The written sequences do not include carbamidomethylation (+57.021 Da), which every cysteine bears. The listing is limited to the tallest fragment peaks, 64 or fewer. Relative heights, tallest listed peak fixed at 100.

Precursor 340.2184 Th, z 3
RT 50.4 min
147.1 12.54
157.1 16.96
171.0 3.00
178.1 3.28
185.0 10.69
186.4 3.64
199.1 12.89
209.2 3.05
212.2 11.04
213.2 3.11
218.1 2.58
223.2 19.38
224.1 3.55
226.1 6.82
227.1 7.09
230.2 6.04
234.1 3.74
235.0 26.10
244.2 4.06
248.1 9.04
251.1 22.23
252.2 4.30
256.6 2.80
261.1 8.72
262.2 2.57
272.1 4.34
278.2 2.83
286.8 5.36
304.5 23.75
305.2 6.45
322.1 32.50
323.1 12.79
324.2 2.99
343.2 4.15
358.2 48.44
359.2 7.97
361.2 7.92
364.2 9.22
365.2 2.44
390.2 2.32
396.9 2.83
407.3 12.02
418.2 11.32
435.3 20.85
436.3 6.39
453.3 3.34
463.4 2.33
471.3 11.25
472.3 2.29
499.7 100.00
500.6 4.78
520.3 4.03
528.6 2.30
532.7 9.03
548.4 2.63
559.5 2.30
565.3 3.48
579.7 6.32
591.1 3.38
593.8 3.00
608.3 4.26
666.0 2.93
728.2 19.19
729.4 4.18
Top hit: ILALHIPNK (prob. 99%)
Modifications: none
Chemical formula: C48H83N13O11
Mass error: -0.1 ppm
Intensity explained: 28%
Cleavages seen: 6 of 8
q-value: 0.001
From protein: Arginine deiminase (arcA, D6GTZ4)
Protein positions: 260-268
Organism: Filifactor alocis
Precursor neutral mass: 1017.633 Da
Order not fixed by the main ion series: I1-A3
Peaks accounted for: 358.2 y3, 322.1 b6-18(2+), 304.5 y5(2+), 199.1 a2, 147.1 y1, 471.3 y4, 261.1 y2, 359.2 y3 isotope, 361.2 y6(2+), 608.3 y5, 548.4 b5, 472.3 y4 isotope

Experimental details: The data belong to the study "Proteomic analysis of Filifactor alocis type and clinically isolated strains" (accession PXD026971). Organism of origin: Filifactor alocis. Plate-grown cells (FAA, anaerobic, 3 days) suspended in PBS, digested with PreOmics iST kit; nano-LC C18 (EASY-Spray) 110 min gradient, Orbitrap Fusion DDA, HCD ion trap MS/MS; pooled reference sample for Progenesis label-free quantification. Sample details: material: cells; medium: fastidious anaerobe agar; time: 3 days; extract: tryptic digest (PreOmics iST). The protease here was trypsin. Instrument: Orbitrap Fusion; fragmentation: HCD. Fragment m/z values are accurate only to about 0.5.